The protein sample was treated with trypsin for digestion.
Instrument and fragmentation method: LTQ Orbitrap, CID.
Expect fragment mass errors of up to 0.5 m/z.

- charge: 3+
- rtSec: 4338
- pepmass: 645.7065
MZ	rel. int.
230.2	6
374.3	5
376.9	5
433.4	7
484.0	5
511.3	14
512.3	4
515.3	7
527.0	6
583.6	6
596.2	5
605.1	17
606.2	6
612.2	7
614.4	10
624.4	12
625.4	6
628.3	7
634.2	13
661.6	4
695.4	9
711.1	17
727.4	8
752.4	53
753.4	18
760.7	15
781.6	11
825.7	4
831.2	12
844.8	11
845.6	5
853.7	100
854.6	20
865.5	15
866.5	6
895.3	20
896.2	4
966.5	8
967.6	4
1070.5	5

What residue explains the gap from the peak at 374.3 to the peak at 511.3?
Taking the difference yields 137.0, in agreement with histidine (H), residue mass 137.1.

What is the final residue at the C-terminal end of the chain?
K, that is, lysine.

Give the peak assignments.
374.3: y3 +VQK
511.3: y4 +H
624.4: y5 +I
695.4: y6 +A
752.4: y7 +G
376.9: y7++
865.5: y8 +L
433.4: y8++
966.5: y9 +T
484.0: y9++
605.1: y12++ +GNA
661.6: y13++ +L
711.1: y14++ +V
760.7: y15++ +V
853.7: y17++ +GE
230.2: b2 +TK
515.3: b5 +GEV
614.4: b6 +V
727.4: b7 +L
1070.5: b11
781.6: b16++
831.2: b17++ +V
895.3: b18++ +Q
512.3: y4 isotope
625.4: y5 isotope
753.4: y7 isotope
866.5: y8 isotope
967.6: y9 isotope

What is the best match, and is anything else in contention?
- TKGEVVLGNATLGAIHVQK [99%]

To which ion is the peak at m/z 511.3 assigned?
m/z 511.3, ion y4, the last 4 residues (HVQK), charge 1+.